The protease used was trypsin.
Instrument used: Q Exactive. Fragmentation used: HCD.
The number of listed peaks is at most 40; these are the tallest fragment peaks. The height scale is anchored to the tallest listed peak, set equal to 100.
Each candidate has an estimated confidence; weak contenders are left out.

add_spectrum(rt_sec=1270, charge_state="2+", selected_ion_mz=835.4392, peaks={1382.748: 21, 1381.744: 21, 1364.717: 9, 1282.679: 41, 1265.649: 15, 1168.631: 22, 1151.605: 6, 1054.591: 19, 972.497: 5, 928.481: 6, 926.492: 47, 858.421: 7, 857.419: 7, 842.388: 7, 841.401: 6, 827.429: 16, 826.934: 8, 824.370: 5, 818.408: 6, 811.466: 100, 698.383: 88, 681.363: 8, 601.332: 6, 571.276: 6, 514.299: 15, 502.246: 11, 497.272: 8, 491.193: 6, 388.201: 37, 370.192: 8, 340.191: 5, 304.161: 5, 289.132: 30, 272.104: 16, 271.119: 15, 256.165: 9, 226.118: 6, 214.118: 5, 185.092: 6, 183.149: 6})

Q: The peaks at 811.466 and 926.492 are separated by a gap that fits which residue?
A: A gap of 115.026 fits aspartate (D), residue mass 115.027.

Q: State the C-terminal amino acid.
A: R (arginine).

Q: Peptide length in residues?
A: The peptide is 14 residues long.

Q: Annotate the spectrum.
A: y2 (304.16) | y4 (514.30) | y5 (601.33) | y6 (698.38) | y7 (811.47) | y8 (926.49) | y9 (1054.59) | y10 (1168.63) | y11 (1282.68) | y12 (1381.74) | b2 (289.13) | b3 (388.20) | b4 (502.25) | b8 (972.50) | y4-NH3 (497.27) | y6-NH3 (681.36) | y10-NH3 (1151.61) | y11-NH3 (1265.65) | y12-NH3 (1364.72) | b2-H2O (271.12) | b2-NH3 (272.10) | b3-H2O (370.19) | b7-H2O (841.40) | b7-NH3 (842.39) | parent-NH3²⁺ (826.93) | int PS (185.09) | int VN (214.12) | y12+i (1382.75)

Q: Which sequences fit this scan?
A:
1. C(cam)KVNNKDLPSPIER - 0.99